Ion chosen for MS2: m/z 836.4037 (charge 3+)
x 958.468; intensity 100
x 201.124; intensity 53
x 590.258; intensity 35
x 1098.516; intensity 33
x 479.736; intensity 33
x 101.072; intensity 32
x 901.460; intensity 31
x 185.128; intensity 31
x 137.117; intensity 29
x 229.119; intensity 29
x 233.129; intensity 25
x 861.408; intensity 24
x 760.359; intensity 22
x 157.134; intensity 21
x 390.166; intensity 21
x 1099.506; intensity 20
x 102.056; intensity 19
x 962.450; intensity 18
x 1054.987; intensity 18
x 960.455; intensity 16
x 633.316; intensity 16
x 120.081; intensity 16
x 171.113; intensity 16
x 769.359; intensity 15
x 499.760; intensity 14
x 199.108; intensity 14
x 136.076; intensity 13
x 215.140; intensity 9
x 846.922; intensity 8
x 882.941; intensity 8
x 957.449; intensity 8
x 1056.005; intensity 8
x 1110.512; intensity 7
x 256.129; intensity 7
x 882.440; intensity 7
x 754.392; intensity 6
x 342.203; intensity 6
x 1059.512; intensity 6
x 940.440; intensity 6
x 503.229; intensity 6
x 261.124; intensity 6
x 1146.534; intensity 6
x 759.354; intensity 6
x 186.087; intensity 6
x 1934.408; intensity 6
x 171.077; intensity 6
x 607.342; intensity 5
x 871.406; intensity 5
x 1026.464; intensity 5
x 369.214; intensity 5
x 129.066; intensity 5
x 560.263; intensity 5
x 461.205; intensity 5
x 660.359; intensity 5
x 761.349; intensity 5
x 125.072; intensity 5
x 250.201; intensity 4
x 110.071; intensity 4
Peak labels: 185.128 y1, 503.229 y4, 590.258 y5, 760.359 y7, 861.408 y8, 958.468 y9, 479.736 y9^2+, 1059.512 y10, 1146.534 y11, 229.119 b2, 342.203 b3, 754.392 b6, 901.460 b7, 499.760 b8^2+, 201.124 a2, 171.113 int(GI), 199.108 int(TP), 233.129 int(PY-CO), 250.201 int(LK(+8.01)), 256.129 int(PTG), 261.124 int(PY), 369.214 int(PTGI), 390.166 int(PYE), 461.205 int(PYEA), 560.263 int(K(+8.01)EM(+15.99)F), 102.056 imm. E, 120.081 imm. F, 136.076 imm. Y
Call: DILK(+8.01)EM(+15.99)FPYEASTPTGISASC(+57.02)R(+10.01) [confident, 99%]
Mods: a heavy SILAC label on K4, oxidation on M6, carbamidomethylation on C21 and a heavy SILAC label on R22; Molecular formula: C95[13C]12H169N21[15N]6O37S2; Monoisotopic mass: 2506.1839 Da; Bonds covered: 13 of 21; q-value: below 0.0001; Protein match: Lamina-associated polypeptide 2, isoforms beta/gamma (TMPO, P42167); Order taken from the database: D1-I2, K4-M6, Y9-A11, G16-I17, A19-C21

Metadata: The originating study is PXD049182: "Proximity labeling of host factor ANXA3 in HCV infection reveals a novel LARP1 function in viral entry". SILAC-labeled Huh7.5 cells, biotin labeling, streptavidin pull-down of mixed light/heavy lysates, SDS-PAGE and in-gel trypsin digestion; nanoAcquity C18 60 min gradient, Q Exactive DDA top15 HCD. Sample conditions: organism: Homo sapiens; hepatitis C virus; strain: Huh7.5; material: cell lysate streptavidin pull-down; extract: biotinylated proteins, streptavidin enrichment, in-gel trypsin digest. The enzyme used for digestion was trypsin. Instrument: Q Exactive (fragmentation by HCD).